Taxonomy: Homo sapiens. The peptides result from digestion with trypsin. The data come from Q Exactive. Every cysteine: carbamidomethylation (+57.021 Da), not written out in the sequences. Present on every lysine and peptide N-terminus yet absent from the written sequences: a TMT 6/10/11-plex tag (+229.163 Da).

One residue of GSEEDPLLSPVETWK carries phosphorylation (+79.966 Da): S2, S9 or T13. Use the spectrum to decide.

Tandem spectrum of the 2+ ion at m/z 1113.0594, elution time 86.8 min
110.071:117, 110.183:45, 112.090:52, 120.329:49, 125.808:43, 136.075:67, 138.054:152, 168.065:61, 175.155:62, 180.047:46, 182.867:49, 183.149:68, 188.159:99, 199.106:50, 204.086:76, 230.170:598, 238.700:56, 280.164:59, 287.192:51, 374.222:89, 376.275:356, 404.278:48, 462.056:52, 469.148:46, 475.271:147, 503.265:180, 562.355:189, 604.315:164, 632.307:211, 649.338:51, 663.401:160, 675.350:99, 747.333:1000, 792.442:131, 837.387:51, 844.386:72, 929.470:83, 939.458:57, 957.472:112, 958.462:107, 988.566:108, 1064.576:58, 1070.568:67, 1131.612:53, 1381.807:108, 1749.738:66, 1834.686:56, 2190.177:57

The site that agrees with y3 at 663.401, y4 at 792.442 and y6 at 988.566 is S9 and not T13. The assignment to S9 agrees with b3 at 503.265, b4 at 632.307 and b5 at 747.333, while the assignment to S2 does not. The residue carrying it is S9: GSEEDPLLS[+79.9663]PVETWK.

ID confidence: 99%
Peak labels: 230.170 tag ion | 287.192 b1 | 374.222 b2 | 376.275 y1 | 475.271 a3 | 503.265 b3 | 562.355 y2 | 604.315 a4 | 632.307 b4 | 663.401 y3 | 747.333 b5 | 792.442 y4 | 844.386 b6 | 929.470 a7 | 939.458 b7-H2O | 957.472 b7 | 988.566 y6 | 1070.568 b8